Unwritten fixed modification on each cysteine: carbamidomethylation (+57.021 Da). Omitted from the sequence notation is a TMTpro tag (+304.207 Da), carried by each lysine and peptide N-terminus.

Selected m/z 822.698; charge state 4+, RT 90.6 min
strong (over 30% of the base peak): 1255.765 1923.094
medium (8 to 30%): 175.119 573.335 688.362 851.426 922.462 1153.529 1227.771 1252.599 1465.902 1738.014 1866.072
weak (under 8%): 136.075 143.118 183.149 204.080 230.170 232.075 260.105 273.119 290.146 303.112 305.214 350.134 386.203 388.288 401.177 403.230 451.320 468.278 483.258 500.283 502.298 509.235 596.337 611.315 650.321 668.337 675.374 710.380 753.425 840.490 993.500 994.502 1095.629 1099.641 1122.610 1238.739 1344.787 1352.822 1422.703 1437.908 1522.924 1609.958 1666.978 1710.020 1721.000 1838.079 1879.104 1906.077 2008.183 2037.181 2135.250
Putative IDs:
1. YQNLKPIGSGAQGIVCAAYDAVLDR	99%
Mods: only the fixed ones; Calculated mass: 3286.7629 Da; Share of listed intensity explained: 85%; Bonds covered: 23 of 24; Protein match: Mitogen-activated protein kinase 10 (Mapk10, P49187); Protein positions: 64-88; Observed mass: 3286.763 Da
Peak labels: 136.075 = imm. Y, 175.119 = y1, 204.080 = int CA-CO, 232.075 = int CA, 260.105 = int VC, 273.119 = y2-NH3, 290.146 = y2, 303.112 = int CAA, 305.214 = cleaved tag, 350.134 = int AYD, 386.203 = y3-NH3, 403.230 = y3, 468.278 = b1, 483.258 = int PIGSGA, 502.298 = y4, 573.335 = y5, 596.337 = b2, 688.362 = y6, 710.380 = b3, 851.426 = y7, 922.462 = y8, 993.500 = y9, 1153.529 = y10, 1227.771 = a5, 1238.739 = b5-NH3, 1252.599 = y11, 1255.765 = b5, 1352.822 = b6, 1422.703 = y13, 1437.908 = a7, 1465.902 = b7, 1522.924 = b8, 1609.958 = b9, 1666.978 = b10, 1710.020 = a11, 1721.000 = b11-NH3, 1738.014 = b11, 1838.079 = a12, 1866.072 = b12, 1906.077 = b13-NH3, 1923.094 = b13, 2135.250 = b15

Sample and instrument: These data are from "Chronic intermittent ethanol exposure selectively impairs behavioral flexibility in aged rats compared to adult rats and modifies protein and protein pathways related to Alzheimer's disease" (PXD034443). Organism(s): Rattus norvegicus. Conditions of this sample: material: hippocampus; time: aged (70 weeks old at start); tmt mix: ethanol gavage and water gavage rats; fraction: 12. Proteolysis was carried out with trypsin. Acquisition instrument: Q Exactive HF.